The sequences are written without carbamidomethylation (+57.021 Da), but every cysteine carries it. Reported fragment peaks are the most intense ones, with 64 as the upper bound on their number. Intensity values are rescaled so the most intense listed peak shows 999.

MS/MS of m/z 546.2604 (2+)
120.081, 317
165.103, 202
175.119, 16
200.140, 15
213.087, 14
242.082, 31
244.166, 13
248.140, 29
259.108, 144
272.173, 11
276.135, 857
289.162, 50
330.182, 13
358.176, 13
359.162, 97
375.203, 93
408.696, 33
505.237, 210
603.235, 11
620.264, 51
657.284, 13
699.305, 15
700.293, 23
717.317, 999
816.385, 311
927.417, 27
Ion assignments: 120.081 = Imm-F | 175.119 = y1 | 213.087 = int PD | 248.140 = a2 | 259.108 = b2-17 | 276.135 = b2 | 289.162 = y3 | 358.176 = b3-17 | 359.162 = y7(2+) | 375.203 = b3 | 408.696 = y8(2+) | 505.237 = y5 | 603.235 = y6-17 | 620.264 = y6 | 657.284 = b6-17 | 699.305 = y7-18 | 700.293 = y7-17 | 717.317 = y7 | 816.385 = y8 | 927.417 = y9-17
Candidate peptides:
* FQVPDSEGGR, very strong
Mods: none; Chemical formula: C46H70N14O17; Theoretical neutral mass: 1090.5043 Da; Precursor mass error: +1.7 ppm; Bond coverage: 6 of 9; Source protein: Jupiter microtubule associated homolog 2 (JPT2, Q9H910); Organism: Homo sapiens; Residues whose order the peaks leave open: F1-Q2, S6-E7

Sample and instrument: Organism of origin: Homo sapiens. enzyme=trypsin. Ion dissociation was performed by HCD.